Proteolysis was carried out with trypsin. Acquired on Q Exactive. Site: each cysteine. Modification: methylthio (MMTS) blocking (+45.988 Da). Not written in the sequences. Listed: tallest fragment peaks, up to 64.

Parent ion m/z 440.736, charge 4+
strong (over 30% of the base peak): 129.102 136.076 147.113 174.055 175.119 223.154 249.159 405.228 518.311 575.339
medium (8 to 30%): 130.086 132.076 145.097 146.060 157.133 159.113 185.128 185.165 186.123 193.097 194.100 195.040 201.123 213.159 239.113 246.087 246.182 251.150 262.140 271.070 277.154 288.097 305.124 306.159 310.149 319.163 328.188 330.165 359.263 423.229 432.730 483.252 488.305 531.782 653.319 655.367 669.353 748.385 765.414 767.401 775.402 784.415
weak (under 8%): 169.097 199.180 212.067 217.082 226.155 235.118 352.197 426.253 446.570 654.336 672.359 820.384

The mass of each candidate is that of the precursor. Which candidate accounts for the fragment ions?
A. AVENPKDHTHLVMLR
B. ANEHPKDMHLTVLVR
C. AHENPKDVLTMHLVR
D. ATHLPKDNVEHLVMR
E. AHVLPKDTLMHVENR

Option D, ATHLPKDNVEHLVMR. Number of matched b and y ions: 2 for A, 1 for B, 3 for C, 12 for D and 3 for E.

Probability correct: 99%
Fragment ions:
- y1, 175.119
- y2, 306.159
- y3, 405.228
- y4, 518.311
- y5, 655.367
- y5++, 328.188
- y6, 784.415
- y6+++, 262.140
- y11++, 669.353
- y11+++, 446.570
- b3, 310.149
- b4, 423.229
- y4-NH3++, 251.150
- a2, 145.097
- int THL, 352.197